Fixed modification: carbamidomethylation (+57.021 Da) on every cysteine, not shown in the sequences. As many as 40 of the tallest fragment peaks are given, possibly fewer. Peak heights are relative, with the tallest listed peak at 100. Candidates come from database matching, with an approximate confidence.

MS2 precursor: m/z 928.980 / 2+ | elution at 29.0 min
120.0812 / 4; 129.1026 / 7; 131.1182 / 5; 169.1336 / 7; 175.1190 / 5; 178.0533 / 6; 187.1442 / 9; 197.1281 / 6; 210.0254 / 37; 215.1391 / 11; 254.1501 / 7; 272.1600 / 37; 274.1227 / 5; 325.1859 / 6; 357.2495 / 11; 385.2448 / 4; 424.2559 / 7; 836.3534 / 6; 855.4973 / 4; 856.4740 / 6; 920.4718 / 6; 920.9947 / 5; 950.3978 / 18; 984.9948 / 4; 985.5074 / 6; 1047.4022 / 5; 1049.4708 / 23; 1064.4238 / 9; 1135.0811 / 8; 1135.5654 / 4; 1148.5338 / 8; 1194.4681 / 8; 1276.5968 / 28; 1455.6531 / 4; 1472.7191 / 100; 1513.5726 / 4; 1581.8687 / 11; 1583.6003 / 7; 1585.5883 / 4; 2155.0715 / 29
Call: TLGLPVGAVVNCADNTGAK
Assignment confidence: good
Close rivals: none found
Formula: C78H133N23O27S
Explained intensity: 61%
Backbone bonds with an ion: 8 of 18
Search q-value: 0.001
Source protein: 60S ribosomal protein L23, putative (ACA1_203760, L8GW62)
Protein positions: 17-35
Precursor neutral mass: 1855.945 Da
Specificity: one end was not made by the enzyme
Fragment matches: 1472.72: y_15 | 272.16: b_3 | 1276.60: y_13 | 1049.47: y_10 | 950.40: y_9 | 215.14: b_2 | 357.25: a_4 | 187.14: a_2 | 1148.53: y_11 | 254.15: b_3-H2O | 129.10: y_1-H2O | 424.26: internal-PVGAV | 920.47: p-NH3 2+ | 325.19: internal-PVGA | 836.35: y_8 | 197.13: b_2-H2O | 385.24: b_4

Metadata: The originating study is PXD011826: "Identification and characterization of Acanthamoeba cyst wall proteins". The biological source of the sample is Acanthamoeba castellanii str. Neff. Conditions of this sample: strain: Neff; material: purified mature cyst walls. Proteins were proteolysed with trypsin.